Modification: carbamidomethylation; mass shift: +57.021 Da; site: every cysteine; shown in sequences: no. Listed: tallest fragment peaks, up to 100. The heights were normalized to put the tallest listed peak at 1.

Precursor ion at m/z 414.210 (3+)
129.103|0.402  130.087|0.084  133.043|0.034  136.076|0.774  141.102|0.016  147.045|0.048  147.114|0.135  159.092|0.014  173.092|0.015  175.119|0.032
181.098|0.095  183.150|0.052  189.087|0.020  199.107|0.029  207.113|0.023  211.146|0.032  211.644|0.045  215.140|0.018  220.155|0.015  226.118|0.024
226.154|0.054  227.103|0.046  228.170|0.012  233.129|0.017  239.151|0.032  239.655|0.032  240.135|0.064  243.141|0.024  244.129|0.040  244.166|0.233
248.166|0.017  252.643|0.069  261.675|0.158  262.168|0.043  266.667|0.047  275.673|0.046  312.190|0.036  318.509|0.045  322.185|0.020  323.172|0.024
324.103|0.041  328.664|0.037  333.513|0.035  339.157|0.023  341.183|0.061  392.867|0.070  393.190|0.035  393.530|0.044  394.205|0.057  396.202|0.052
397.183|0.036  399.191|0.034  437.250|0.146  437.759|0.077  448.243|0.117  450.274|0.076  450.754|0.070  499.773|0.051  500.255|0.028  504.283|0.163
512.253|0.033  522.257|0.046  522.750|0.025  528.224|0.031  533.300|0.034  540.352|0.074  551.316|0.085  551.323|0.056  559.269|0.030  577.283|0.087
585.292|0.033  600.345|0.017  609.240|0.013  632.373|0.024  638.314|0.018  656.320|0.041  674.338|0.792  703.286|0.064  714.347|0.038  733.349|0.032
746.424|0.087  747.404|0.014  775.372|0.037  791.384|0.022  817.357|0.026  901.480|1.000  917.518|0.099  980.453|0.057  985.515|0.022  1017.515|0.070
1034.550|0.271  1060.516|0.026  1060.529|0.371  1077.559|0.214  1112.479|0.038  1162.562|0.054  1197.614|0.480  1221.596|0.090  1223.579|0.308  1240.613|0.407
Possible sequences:
- YCK[Carbamyl]NKPYPK | leaning, 75%
- [Carbamyl]-YCKNKPYPK | doubtful, 15%
The site of the modification is ambiguous.
Neutral mass: 1239.608 Da
Peak annotations (best match): 136.076 = imm Y; 1240.613 = precursor; 129.103 = y1-H2O; 1060.529 = y8-NH3; 244.166 = y2; 1077.559 = y8; 504.283 = y4; 147.114 = y1; 917.518 = y7; 746.424 = y6; 130.087 = y1-NH3; 450.754 = y7-NH3^2+; 252.643 = y4^2+; 226.154 = y2-H2O; 324.103 = b2; 244.129 = y4-NH3^2+; 133.043 = imm C(cam); 817.357 = b6-NH3; 632.373 = y5; 609.240 = b4

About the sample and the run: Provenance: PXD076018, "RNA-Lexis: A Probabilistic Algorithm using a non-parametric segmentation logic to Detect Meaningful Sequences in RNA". The material is from Homo sapiens. The digesting enzyme was trypsin. Instrument | Orbitrap Exploris 480. Where isotope peaks gave a fragment's charge, it was converted to its singly charged m/z.